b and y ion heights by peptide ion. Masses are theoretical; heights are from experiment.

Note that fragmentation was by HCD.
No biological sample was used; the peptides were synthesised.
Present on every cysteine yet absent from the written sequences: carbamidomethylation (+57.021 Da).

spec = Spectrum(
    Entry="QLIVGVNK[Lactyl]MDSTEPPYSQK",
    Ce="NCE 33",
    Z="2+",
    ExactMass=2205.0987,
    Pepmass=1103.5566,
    m_z=[147.113,242.150,275.171,355.234,362.203,454.302,511.324,525.267,622.320,719.372,848.398,848.415,924.551,949.463,1036.495,1151.521,1282.562,1482.678,1596.721,1695.789,1752.811,1851.879],
    abundance=[1,25,2,22,9,2,2,1,10,100,4,4,1,2,7,5,6,3,4,1,4,1],
    label=["y1","b2","y2","b3","y3","b4","b5","y4","y5","y6","y14++","y7","b8","y8","y9","y10","y11","y12","y13","y14","y15","y16"]
)

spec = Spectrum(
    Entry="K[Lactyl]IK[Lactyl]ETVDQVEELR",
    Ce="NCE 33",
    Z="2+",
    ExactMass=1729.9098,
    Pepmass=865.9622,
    m_z=[175.119,288.203,314.207,417.246,514.324,546.288,643.366,645.357,709.362,744.414,773.415,888.442,987.511,1088.558,1217.601,1417.717,1530.801],
    abundance=[18,15,24,11,29,13,5,9,3,3,27,35,27,63,62,100,11],
    label=["y1","y2","b2","y3","b3","y4","b4","y5","y11++","b5","y6","y7","y8","y9","y10","y11","y12"]
)

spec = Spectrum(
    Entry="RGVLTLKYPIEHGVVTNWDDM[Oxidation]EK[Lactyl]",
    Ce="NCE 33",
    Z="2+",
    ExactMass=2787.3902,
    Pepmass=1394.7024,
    m_z=[348.177,495.212,610.239,725.266,911.345,1025.388,1126.436,1182.065,1225.504],
    abundance=[66,100,92,71,50,28,76,15,54],
    label=["y2","y3","y4","y5","y6","y7","y8","y19++","y9"]
)

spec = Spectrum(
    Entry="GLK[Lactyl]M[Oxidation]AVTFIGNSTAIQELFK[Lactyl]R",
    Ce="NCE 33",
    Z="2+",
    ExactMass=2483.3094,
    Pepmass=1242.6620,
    m_z=[175.119,371.229,375.235,518.264,522.303,589.301,635.388,688.370,764.430,892.489,1005.573,1076.610,1177.658,1264.690,1378.733,1435.754,1548.838,1695.906,1796.954,1896.023],
    abundance=[25,36,8,16,12,14,14,8,8,29,9,15,15,17,17,100,39,44,52,11],
    label=["y1","b3","y2","b4","y3","b5","y4","b6","y5","y6","y7","y8","y9","y10","y11","y12","y13","y14","y15","y16"]
)

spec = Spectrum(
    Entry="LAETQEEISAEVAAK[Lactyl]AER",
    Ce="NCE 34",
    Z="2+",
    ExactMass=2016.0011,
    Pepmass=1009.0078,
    m_z=[175.119,185.128,304.162,314.171,375.199,415.219,543.277,575.315,646.352,672.320,717.389,801.362,816.457,914.447,945.500,1001.479,1016.537,1103.569,1216.653,1345.696,1474.738,1602.797,1703.845],
    abundance=[15,18,4,9,11,6,4,10,12,5,24,7,19,2,26,1,29,100,43,33,31,8,5],
    label=["y1","b2","y2","b3","y3","b4","b5","y4","y5","b6","y6","b7","y7","b8","y8","b9","y9","y10","y11","y12","y13","y14","y15"]
)

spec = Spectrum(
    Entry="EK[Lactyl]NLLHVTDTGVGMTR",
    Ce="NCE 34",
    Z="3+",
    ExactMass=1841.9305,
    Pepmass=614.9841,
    m_z=[175.119,276.167,279.150,282.152,330.166,404.222,407.207,444.209,453.756,464.229,557.293,561.793,563.297,587.288,620.318,643.830,670.377,690.362,700.372,721.366,757.393,807.436,836.393,857.451,906.504,937.441,1036.509,1122.579,1173.568,1280.648,1286.652],
    abundance=[13,8,1,2,8,6,8,5,1,100,6,1,22,25,54,5,4,1,3,48,11,4,32,3,2,81,50,2,22,2,4],
    label=["y1","y2","b4++","y5++","b2","b6++","y3","b3","b7++","y4","b4","b9++","y5","y11++","y6","y12++","b5","b12++","y13++","y7","y14++","b6","y8","y15++","b7","y9","y10","b9","y11","b11","y12"]
)

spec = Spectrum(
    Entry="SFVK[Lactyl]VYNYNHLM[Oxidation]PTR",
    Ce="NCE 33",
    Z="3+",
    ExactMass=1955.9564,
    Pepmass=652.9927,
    m_z=[175.119,235.108,334.176,373.219,385.703,442.724,520.255,524.256,534.292,581.277,633.339,662.809,662.820,712.343,719.362,770.398,812.401,861.935,884.441,1047.504,1161.547,1324.610,1423.679],
    abundance=[78,100,17,61,10,7,21,8,10,18,38,53,53,53,28,15,25,12,20,17,20,12,11],
    label=["y1","b2","b3","y3","y6++","y7++","y4","y8++","b4","y9++","y5","y10++","b10++","y11++","b11++","y6","y12++","y13++","y7","y8","y9","y10","y11"]
)

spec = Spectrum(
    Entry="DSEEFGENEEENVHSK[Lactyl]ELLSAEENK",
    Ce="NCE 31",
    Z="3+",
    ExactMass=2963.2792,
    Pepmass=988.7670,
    m_z=[131.081,147.113,203.066,261.156,332.109,390.198,461.151,519.241,590.278,608.220,665.241,677.310,728.868,778.402,790.394,794.284,823.316,835.423,899.945,903.478,964.466,1028.987,1032.521,1037.369,1086.009,1150.530,1179.041,1232.637,1252.575,1319.669,1381.617,1456.728,1555.796,1669.839,1798.882],
    abundance=[1,26,65,67,80,19,91,21,28,8,1,64,26,14,28,5,2,23,13,22,43,4,14,1,67,12,100,10,34,25,4,40,2,5,2],
    label=["y2++","y1","b2","y2","b3","y3","b4","y4","y5","b5","b6","y6","y12++","y13++","y7","b7","b14++","y14++","y15++","y8","y16++","y17++","y9","b9","y18++","y19++","y20++","y10","y21++","y11","y23++","y12","y13","y14","y15"]
)

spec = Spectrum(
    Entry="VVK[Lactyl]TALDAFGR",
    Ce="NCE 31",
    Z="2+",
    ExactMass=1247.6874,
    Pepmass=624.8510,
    m_z=[175.119,199.144,232.140,283.140,379.209,399.260,450.246,500.308,525.783,565.273,575.317,678.357,684.429,749.394,850.442,1017.562,1050.558,1074.583,1149.626],
    abundance=[51,19,12,1,9,27,30,1,19,21,24,26,2,50,100,1,57,1,2],
    label=["y1","b2","y2","y5++","y3","b3","y4","b4","y9++","y5","y10++","y6","b6","y7","y8","b9","y9","b10","y10"]
)

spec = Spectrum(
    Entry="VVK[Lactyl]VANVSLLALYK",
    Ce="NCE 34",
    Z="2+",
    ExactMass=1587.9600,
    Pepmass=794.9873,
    m_z=[147.113,199.144,310.176,399.260,423.260,494.297,498.329,569.366,607.381,683.409,720.465,745.453,782.477,807.497,869.509,906.566,1020.609,1091.646,1190.714,1390.830],
    abundance=[10,16,24,100,17,28,13,3,15,3,9,6,10,29,1,12,25,65,42,10],
    label=["y1","b2","y2","b3","y3","y4","b4","b5","y5","b6","y6","y13++","b7","y7","b8","y8","y9","y10","y11","y12"]
)